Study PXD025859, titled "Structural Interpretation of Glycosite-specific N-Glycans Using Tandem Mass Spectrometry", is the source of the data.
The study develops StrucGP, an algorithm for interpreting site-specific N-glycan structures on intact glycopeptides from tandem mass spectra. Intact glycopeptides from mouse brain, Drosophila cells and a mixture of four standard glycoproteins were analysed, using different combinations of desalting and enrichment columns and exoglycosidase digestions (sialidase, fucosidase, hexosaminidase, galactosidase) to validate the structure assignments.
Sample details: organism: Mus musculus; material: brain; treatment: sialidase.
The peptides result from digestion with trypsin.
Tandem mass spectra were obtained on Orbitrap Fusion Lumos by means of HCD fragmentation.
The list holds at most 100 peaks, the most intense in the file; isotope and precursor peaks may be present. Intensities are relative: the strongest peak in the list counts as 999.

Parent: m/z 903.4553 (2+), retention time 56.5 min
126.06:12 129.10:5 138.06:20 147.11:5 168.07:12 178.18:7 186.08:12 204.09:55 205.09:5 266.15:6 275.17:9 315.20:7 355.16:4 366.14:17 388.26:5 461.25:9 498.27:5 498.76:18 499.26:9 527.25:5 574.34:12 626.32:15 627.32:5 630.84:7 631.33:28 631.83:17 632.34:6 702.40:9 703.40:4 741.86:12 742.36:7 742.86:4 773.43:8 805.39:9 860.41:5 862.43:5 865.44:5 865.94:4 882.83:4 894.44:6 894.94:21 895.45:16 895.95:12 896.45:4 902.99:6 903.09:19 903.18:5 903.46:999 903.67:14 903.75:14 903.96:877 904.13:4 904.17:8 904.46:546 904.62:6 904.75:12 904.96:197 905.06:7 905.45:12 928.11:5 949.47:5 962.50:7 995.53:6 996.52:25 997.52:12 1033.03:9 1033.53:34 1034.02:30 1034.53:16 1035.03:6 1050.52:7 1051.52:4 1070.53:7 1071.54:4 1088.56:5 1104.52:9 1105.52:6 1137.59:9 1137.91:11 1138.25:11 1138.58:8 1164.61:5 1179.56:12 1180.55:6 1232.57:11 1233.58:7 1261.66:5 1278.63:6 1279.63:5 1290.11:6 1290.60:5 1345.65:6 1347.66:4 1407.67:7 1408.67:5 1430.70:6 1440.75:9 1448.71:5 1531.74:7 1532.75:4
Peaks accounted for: y1-H2O 129.10, y1 147.11, y3 315.20, y8 862.43, prec-NH3^2 894.94, prec-NH3^2 M+1 895.45, prec-NH3^2 M+2 895.95, prec-NH3^2 M+3 896.45, prec^2 903.46, prec^2 M+1 903.96, prec^2 M+2 904.46, prec^2 M+3 904.96, y9 949.47, y10 1050.52, y10 M+1 1051.52, y11 1179.56, y11 M+1 1180.55, y12 1278.63, y12 M+1 1279.63
Likeliest peptide: GQTIQVETSSESPFPAK
ID confidence: 90%
Theoretical neutral mass: 1804.8843 Da
Mass error: +6.5 ppm
Intensity explained: 77%
Protein match: Microtubule-associated protein 2 (Map2, P20357)
Precursor neutral mass: 1804.896 Da
Specificity: one end was not made by the enzyme
Order not fixed by the main ion series: G1-Q5, S10-F14, P15-A16